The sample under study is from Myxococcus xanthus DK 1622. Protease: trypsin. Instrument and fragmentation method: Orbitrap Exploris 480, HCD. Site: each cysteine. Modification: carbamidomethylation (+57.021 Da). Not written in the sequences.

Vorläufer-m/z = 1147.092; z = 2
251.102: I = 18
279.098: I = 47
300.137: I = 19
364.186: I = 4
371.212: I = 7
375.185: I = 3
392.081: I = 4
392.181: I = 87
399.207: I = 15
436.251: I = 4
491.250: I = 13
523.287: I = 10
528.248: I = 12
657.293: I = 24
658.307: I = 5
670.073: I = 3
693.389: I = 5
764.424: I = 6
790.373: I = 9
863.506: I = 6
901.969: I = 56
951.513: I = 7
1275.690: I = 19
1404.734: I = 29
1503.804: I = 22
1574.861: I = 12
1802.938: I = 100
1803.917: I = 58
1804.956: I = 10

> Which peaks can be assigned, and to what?
a2: 251.10
b2: 279.10
int(PMA): 300.14
a3: 364.19
b3: 392.18
int(VPMA): 399.21
y4: 436.25
b4: 491.25
y5: 523.29
int(PMAVE): 528.25
int(PMAVEE): 657.29
y7: 693.39
y8: 764.42
b7: 790.37
y9: 863.51
y18²⁺: 901.97
y19²⁺: 951.51
y13: 1275.69
y14: 1404.73
y15: 1503.80
y16: 1574.86
y18: 1802.94

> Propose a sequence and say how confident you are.
1) DYLVPMAVEEPSVVAAVSFAAK: 0.99

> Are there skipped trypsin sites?
No, none.

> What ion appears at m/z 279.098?
m/z 279.098 corresponds to b2, i.e. the first 2 residues (DY), charge 1+.

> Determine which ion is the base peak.
m/z 1802.938 is assigned as y18, that is, the last 18 residues (PMAVEEPSVVAAVSFAAK), charge 1+.

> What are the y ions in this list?
y4, y5, y7, y8, y9, y13, y14, y15, y16, y18 and y19.